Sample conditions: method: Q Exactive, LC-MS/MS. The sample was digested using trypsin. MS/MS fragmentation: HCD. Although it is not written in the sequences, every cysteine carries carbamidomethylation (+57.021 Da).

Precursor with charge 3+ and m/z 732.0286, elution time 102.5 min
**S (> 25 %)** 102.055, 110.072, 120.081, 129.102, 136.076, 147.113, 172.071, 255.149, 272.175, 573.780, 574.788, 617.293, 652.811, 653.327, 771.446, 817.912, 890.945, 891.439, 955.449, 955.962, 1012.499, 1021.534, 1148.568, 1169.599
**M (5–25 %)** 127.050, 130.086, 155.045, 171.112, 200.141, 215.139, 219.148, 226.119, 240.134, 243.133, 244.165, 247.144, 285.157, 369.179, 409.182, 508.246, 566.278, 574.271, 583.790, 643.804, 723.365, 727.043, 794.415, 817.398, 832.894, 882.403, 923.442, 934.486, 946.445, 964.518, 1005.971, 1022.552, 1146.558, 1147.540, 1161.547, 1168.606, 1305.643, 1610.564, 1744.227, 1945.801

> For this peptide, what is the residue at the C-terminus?
Lysine, written K.

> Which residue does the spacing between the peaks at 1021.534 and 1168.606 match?
The gap equals 147.072 and corresponds to phenylalanine (F), which has a residue mass of 147.068.

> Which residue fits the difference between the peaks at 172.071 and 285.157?
Observed 113.086, residue mass 113.084, matched to leucine or isoleucine (L/I).

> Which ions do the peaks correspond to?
[(147.11, "y1"), (771.45, "y7"), (1021.53, "y9"), (1168.61, "y10"), (653.33, "y11^2"), (817.40, "y14^2"), (890.95, "y15^2"), (955.45, "y16^2"), (172.07, "b2"), (285.16, "b3"), (882.40, "b15^2"), (129.10, "y1-18"), (130.09, "y1-17"), (946.45, "y16-18^2"), (155.05, "b2-17"), (102.06, "immonium E"), (110.07, "immonium H"), (120.08, "immonium F"), (136.08, "immonium Y"), (891.44, "y15^2 13C"), (1169.60, "y10 13C")]

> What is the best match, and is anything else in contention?
GNLEFNDVHFSYPSRANVK
Assignment confidence: confident

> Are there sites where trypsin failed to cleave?
Cleavage was missed after R15, for a total of 1.

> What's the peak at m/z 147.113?
Ion: y1. m/z: 147.113. Corresponds to the last residue (K), charge 1+.